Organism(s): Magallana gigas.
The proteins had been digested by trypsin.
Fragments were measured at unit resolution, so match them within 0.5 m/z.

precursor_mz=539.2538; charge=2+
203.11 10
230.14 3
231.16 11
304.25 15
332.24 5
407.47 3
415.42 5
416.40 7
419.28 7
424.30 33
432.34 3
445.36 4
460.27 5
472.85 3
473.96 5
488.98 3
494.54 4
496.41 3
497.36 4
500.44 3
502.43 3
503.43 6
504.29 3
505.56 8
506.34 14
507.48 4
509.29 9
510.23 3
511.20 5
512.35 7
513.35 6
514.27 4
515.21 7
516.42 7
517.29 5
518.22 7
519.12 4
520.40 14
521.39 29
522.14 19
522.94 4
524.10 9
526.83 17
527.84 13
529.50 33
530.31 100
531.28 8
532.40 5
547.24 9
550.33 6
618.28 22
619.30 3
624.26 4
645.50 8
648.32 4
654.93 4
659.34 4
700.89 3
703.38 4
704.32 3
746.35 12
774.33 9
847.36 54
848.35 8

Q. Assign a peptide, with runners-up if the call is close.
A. MVTQAQDER, secure

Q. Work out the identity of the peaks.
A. 530.31 (parent-H2O²⁺), 847.36 (y7), 424.30 (y7²⁺), 618.28 (y5), 304.25 (y2 or a3), 746.35 (y6), 231.16 (b2), 203.11 (a2), 774.33 (b7), 547.24 (y4), 848.35 (y7 M+1), 419.28 (y3), 460.27 (b4), 332.24 (b3), 659.34 (b6), 619.30 (y5 M+1)

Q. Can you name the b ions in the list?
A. b2, b3, b4, b6 and b7.

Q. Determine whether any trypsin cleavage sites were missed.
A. No missed sites.

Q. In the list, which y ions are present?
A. y3, y4, y5, y6 and y7.

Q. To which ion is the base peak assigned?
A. The identity of the m/z 530.31 peak is parent-H2O²⁺: the whole peptide after loss of water.